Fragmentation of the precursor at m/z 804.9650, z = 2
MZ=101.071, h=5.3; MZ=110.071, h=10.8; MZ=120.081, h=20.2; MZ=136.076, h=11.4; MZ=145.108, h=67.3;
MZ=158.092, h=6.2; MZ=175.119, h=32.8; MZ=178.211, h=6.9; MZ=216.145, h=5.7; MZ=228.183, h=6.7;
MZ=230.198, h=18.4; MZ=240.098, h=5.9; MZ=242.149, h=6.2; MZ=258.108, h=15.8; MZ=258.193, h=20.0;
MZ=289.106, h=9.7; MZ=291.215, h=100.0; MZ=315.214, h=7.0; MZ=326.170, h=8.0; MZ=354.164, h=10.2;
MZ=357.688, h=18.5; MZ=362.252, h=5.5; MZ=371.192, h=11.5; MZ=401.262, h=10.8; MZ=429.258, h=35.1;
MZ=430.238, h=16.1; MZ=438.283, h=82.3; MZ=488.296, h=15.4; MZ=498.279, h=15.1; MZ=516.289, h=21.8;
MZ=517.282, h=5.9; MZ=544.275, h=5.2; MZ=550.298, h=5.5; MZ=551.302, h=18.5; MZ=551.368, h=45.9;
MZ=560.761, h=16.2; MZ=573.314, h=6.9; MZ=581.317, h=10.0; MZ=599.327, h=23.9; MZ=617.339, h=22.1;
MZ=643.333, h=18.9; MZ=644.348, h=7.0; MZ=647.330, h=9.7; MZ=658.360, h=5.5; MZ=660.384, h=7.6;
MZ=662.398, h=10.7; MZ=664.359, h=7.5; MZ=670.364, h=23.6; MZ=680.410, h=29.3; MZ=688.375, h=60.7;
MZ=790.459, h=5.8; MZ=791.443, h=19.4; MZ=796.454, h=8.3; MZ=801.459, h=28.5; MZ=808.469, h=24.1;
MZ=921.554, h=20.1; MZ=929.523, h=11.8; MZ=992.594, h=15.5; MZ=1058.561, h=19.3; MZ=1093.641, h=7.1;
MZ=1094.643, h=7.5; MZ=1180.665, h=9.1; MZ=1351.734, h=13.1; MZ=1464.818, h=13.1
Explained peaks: 291.215 y1 +K(+144.10), 438.283 y2 +F, 551.368 y3 +L, 680.410 y4 +E, 808.469 y5 +Q, 921.554 y6 +I, 992.594 y7 +A, 1093.641 y8 +T, 1180.665 y9 +S, 1351.734 y11 +GN, 258.193 b1 +(+144.10)-I, 315.214 b2 +G, 429.258 b3 +N, 516.289 b4 +S, 617.339 b5 +T, 688.375 b6 +A, 801.459 b7 +I, 929.523 b8 +Q, 1058.561 b9 +E, 662.398 y4-18, 790.459 y5-18, 791.443 y5-17, 498.279 b4-18, 599.327 b5-18, 670.364 b6-18, 230.198 a1, 401.262 a3, 488.296 a4, 660.384 a6, 796.454 precursor-17^2, 240.098 QE-18 internal, 242.149 IQ internal, 258.108 QE internal, 371.192 IQE internal, 101.071 Imm-Q, 120.081 Imm-F, 145.108 tag ion, 1094.643 y8+i
First choice: (+144.10)-IGNSTAIQELFK(+144.10), 99%
Share of listed intensity explained: 76%; Precursor neutral mass: 1607.915 Da; Order taken from the database: none

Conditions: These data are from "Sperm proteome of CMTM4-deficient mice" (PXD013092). Organism of origin: Mus musculus. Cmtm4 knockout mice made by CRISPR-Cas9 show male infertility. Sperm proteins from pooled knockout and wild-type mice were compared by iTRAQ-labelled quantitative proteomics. Sample conditions: material: sperm; itraq mix: Cmtm4 knockout and wild type. Digest: trypsin. Which instrument? Q Exactive.